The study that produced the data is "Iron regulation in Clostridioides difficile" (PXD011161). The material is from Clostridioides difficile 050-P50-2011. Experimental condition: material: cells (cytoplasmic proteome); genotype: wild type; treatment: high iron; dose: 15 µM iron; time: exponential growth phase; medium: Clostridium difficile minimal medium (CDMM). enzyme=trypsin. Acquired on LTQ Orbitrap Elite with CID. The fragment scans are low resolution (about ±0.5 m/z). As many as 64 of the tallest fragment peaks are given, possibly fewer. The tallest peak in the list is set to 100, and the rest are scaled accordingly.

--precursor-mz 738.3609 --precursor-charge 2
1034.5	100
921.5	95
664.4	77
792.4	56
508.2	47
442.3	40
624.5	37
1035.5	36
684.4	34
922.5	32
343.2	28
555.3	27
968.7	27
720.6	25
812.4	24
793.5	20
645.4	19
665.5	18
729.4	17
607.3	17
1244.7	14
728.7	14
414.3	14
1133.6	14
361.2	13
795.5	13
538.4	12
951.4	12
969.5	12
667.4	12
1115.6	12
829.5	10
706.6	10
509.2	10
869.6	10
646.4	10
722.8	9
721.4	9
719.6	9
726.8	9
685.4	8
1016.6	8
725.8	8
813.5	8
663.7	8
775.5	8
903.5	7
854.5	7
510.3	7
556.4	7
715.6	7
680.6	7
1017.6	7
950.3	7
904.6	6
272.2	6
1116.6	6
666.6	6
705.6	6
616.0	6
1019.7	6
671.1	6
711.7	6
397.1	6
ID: DLNVLEQGVM[Oxidation]EGR
Confidence in the match: 99%
Modified residues: oxidation on M10 | Formula: C60H102N18O23S | Monoisotopic mass: 1474.7086 Da | Mass error: -0.9 ppm | Share of listed intensity explained: 77% | Bond coverage: 10 of 12 | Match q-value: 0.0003 | Measured neutral mass: 1474.707 Da | Order taken from the database: D1-L2, G12-R13
Marked peaks:
y3 +EGR 361.2
y4 +M[Oxidation] 508.2
y5 +V 607.3
y6 +G 664.4
y7 +Q 792.4
y8 +E 921.5
y9 +L 1034.5
y10 +V 1133.6
y11^2 +N 624.5
b3 +DLN 343.2
b4 +V 442.3
b5 +L 555.3
b6 +E 684.4
b7 +Q 812.4
b8 +G 869.6
b9 +V 968.7
b10 +M[Oxidation] 1115.6
b11 +E 1244.7
y7-NH3 775.5
y8-H2O 903.5
b5-NH3 538.4
b6-NH3 667.4
b7-NH3 795.5
a4 414.3
p-H2O^2 729.4
y4 isotope 509.2
b5 isotope 556.4
y6 isotope 665.5
b6 isotope 685.4
y7 isotope 793.5
b7 isotope 813.5
y8 isotope 922.5
b9 isotope 969.5
y9 isotope 1035.5